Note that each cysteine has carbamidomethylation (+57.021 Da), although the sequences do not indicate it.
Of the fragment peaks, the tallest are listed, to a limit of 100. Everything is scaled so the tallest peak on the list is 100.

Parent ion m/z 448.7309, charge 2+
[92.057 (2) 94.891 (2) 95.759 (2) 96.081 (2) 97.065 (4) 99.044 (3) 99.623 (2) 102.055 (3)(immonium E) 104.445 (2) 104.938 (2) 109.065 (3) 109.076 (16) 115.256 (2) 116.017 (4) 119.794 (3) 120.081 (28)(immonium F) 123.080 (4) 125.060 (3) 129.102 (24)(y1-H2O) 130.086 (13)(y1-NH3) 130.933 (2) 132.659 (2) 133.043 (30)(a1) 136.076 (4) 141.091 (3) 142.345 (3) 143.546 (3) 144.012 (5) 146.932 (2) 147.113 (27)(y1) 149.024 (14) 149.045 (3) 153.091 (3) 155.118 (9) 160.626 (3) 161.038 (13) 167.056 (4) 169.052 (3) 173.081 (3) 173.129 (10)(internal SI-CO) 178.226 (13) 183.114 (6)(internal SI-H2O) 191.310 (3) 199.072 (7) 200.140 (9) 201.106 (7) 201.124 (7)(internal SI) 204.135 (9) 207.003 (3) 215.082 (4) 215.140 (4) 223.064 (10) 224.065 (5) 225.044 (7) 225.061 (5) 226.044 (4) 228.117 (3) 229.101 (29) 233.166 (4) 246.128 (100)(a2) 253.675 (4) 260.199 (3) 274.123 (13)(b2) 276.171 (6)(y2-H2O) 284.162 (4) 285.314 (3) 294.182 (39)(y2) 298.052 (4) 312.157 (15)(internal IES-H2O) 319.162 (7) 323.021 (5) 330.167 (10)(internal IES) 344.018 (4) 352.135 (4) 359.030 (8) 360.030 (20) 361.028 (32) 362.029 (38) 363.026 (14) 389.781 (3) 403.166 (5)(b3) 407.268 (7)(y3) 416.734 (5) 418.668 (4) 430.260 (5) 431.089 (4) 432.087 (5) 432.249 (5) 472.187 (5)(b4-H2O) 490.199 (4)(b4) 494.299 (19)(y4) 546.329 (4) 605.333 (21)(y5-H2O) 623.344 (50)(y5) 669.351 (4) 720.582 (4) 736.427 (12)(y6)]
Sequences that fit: {"CIESIFK": "99%"}
PTMs: only the fixed ones
Calculated monoisotopic mass: 895.4473 Da
Precursor error: -0.1 ppm
Matched intensity: 51%
Bonds covered: 6 of 6
Protein: Glideosome-associated connector (PBANKA_1137800, A0A509APX7)
Protein's organism: Plasmodium berghei
Stretches of unproven order: none

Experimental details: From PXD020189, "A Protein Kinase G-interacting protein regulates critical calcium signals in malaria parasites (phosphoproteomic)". Sample species: Plasmodium berghei ANKA. Recorded for this sample: strain: ANKA. Proteins were cut into peptides with trypsin. Spectrometer: Orbitrap Fusion Lumos.